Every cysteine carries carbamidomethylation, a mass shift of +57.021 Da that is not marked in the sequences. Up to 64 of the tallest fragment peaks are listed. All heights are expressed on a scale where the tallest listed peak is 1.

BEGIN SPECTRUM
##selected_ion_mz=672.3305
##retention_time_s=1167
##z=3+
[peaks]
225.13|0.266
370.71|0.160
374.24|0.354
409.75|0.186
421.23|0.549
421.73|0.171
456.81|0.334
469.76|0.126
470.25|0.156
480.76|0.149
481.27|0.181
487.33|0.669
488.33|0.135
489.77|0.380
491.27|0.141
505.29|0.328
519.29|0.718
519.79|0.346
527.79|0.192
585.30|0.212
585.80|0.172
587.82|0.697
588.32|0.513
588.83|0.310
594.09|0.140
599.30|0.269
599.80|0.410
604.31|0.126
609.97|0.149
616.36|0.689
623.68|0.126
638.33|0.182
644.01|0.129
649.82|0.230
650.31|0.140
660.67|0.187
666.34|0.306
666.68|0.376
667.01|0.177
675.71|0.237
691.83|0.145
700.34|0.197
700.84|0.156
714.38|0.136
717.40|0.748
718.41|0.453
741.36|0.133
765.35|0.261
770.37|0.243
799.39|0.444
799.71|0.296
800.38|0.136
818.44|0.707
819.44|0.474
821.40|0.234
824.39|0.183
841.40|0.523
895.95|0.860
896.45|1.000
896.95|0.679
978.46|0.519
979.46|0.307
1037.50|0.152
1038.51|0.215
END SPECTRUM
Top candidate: SHPRDFTPVCTTELGRAA (secure)
Formula: C85H135N27O28S
Calculated monoisotopic mass: 2013.9691 Da
Matched intensity: 56%
Cleavages seen: 10 of 17
Organism: Homo sapiens
Precursor neutral mass: 2013.970 Da
Peak assignments: y16(2+) (895.95), y7 (717.40), b9(2+) (519.29), y8 (818.44), y11(2+) (587.82), y6 (616.36), y5 (487.33), b7(2+) (421.23), b7 (841.40), y9 (978.46), y8+i (819.44), y7+i (718.41), y9(2+) (489.77), p-18(3+) (666.68), y4 (374.24), y9+i (979.46), b10(2+) or y6-17 (599.30), b2 (225.13), b14(2+) (821.40), b11(2+) (649.82), b12(2+) or y7-17 (700.34), y8(2+) (409.75), b7-17 (824.39), y12(2+) (638.33), b6(2+) (370.71), b9 (1037.50), y9-18(2+) (480.76), y5+i (488.33), b8(2+) (469.76)

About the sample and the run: In terms of species, the sample is from Homo sapiens. Retina homogenised, reduced/alkylated, in-solution digestion with trypsin, chymotrypsin or LysC+AspN; Evosep One C18 (30 samples/day), timsTOF Pro 2, positive mode dda-PASEF. Recorded for this sample: material: neural retina; clinical group: healthy (no visual impairment). Digestion: chymotrypsin. Tandem mass spectra were obtained on timsTOF Pro 2. MS2 resolution: low (0.5 m/z tolerance).